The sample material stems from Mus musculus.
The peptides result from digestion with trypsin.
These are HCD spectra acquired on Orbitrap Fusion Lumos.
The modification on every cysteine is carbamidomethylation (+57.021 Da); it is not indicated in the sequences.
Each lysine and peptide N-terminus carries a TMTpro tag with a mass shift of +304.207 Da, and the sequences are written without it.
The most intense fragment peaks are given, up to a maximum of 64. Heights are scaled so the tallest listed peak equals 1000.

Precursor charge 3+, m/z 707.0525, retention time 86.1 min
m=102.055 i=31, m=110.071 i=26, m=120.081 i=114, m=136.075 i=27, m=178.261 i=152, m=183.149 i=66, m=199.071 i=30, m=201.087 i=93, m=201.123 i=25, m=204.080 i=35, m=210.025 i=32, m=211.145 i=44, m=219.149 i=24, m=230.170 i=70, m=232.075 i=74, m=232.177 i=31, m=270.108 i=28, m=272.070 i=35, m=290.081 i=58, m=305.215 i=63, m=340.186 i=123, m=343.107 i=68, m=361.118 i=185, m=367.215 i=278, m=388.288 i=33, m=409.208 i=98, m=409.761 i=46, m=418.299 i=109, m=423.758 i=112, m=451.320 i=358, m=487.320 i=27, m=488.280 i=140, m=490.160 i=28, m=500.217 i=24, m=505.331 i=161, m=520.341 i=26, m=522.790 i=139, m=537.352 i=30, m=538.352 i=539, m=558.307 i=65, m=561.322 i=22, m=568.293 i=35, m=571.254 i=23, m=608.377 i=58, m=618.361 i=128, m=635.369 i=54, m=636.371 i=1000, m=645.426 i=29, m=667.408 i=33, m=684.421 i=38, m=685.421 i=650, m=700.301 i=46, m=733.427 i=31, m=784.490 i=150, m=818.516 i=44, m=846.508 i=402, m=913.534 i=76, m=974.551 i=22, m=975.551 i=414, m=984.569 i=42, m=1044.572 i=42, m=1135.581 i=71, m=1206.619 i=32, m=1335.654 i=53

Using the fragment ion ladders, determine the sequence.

For precursor m/z 707.0525 and charge 3+: neutral mass 2118.136 Da.

In the y series, reading runs from the C-terminus and begins at water plus a proton (19.018):
y1 451.320: +432.302 = K(+304.21)
y2 538.352: +87.032 = S
y3 685.421: +147.069 = F
y4 784.490: +99.069 = V
y5 913.534: +129.044 = E
y6 984.569: +71.035 = A
Last y ion to MH+: 1134.57 = a gap of unknown composition

Reading the b ions from the N-terminus, with a proton (1.007) as the start:
b1 418.299: +417.292 = L/I with the terminal +304.21
b2 505.331: +87.032 = S
b3 636.371: +131.040 = M
b4 733.427: +97.056 = P
b5 846.508: +113.081 = L/I
b6 975.551: +129.043 = E
b7 1135.581: +160.030 = C(+57.02)
b8 1206.619: +71.038 = A
b9 1335.654: +129.035 = E

For the matched peptide, LSMPIECAEVFSK, the calculated mass is 2118.135 Da. The mass differences alone cannot distinguish L from I.

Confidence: secure
Annotation: 636.371: b3, 685.421: y3, 538.352: y2, 975.551: b6, 846.508: b5, 451.320: y1, 361.118: internal ECA, 505.331: b2, 784.490: y4, 618.361: b3-18, 340.186: internal PIE, 120.081: F immonium, 418.299: b1, 201.087: internal AE, 913.534: y5, 232.075: internal CA, 1135.581: b7, 343.107: internal ECA-18, 183.149: internal PI-28, 305.215: intact tag, 290.081: internal EC, 608.377: a3, 1335.654: b9, 700.301: internal PIECAE, 211.145: internal PI, 818.516: a5, 984.569: y6, 272.070: internal EC-18, 204.080: internal CA-28, 667.408: y3-18, 1206.619: b8, 733.427: b4, 102.055: E immonium, 490.160: internal ECAE, 487.320: b2-18, 520.341: y2-18, 500.217: internal PIEC, 571.254: internal PIECA